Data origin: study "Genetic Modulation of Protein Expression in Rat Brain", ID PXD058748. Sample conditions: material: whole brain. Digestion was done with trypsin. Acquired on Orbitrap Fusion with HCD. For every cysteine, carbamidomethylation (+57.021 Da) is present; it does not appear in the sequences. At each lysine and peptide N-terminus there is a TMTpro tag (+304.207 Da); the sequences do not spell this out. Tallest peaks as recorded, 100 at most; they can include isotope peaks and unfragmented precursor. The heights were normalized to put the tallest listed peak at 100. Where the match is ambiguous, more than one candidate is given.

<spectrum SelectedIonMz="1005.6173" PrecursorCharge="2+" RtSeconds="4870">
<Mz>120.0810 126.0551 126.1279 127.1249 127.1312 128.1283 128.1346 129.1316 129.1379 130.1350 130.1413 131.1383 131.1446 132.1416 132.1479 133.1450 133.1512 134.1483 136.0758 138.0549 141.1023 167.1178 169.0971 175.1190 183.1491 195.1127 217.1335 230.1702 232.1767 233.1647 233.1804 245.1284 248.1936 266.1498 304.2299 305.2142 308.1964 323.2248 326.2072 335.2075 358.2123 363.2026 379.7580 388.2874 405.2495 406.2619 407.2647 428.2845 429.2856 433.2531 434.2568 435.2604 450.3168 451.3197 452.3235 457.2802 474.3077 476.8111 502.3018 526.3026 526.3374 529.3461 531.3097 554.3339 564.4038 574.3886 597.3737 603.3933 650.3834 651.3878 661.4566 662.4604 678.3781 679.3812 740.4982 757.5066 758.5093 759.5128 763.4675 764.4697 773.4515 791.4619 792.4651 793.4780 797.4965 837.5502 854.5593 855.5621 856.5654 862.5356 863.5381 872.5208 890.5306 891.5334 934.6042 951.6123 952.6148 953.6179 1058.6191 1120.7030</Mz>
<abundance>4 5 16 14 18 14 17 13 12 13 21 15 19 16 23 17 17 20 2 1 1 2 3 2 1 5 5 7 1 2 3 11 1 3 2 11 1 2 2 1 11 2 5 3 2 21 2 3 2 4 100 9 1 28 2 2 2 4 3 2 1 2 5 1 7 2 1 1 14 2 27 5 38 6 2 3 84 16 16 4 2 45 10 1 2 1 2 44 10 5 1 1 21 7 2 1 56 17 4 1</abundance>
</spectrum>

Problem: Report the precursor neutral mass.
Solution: A neutral mass of 2009.220 Da follows from (m/z − 1.00728) × 2.

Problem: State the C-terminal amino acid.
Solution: That is lysine (K).

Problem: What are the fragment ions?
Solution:
imm. F 120.0810
reporter ion 126.1279
reporter ion 127.1249
reporter ion 127.1312
reporter ion 128.1283
reporter ion 128.1346
reporter ion 129.1316
reporter ion 129.1379
reporter ion 130.1350
reporter ion 130.1413
reporter ion 131.1383
reporter ion 131.1446
reporter ion 132.1416
reporter ion 132.1479
reporter ion 133.1450
reporter ion 133.1512
reporter ion 134.1483
internal-PA-CO 141.1023
internal-PP-CO 167.1178
internal-PA 169.0971
internal-PP 195.1127
internal-PF-CO 217.1335
internal-PF 245.1284
internal-PAP 266.1498
whole tag 305.2142
internal-PPL 308.1964
internal-PFL 358.2123
internal-PAPP 363.2026
internal-PPPL 405.2495
a1 406.2619
a1 M+1 407.2647
b1 434.2568
b1 M+1 435.2604
y1 451.3197
y1 M+1 452.3235
internal-PFLV 457.2802
y6++ 476.8111
internal-PPPPL 502.3018
b2 531.3097
internal-PFLVP 554.3339
y2 564.4038
a3 650.3834
a3 M+1 651.3878
y3 661.4566
y3 M+1 662.4604
b3 678.3781
b3 M+1 679.3812
y4-H2O 740.4982
y4 758.5093
y4 M+1 759.5128
a4 763.4675
a4 M+1 764.4697
b4-H2O 773.4515
b4 791.4619
b4 M+1 792.4651
y5 855.5621
y5 M+1 856.5654
a5 862.5356
a5 M+1 863.5381
b5-H2O 872.5208
b5 890.5306
b5 M+1 891.5334
y6 952.6148
y6 M+1 953.6179
b7 1058.6191
y8 1120.7030

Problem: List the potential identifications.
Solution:
* EPFLVPAPPPPLK (prob. 99%)

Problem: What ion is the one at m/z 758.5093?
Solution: m/z 758.5093 is identified as y4, representing the last 4 residues (PPLK), charge 1+.

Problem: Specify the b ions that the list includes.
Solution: b1, b2, b3, b4, b5 and b7.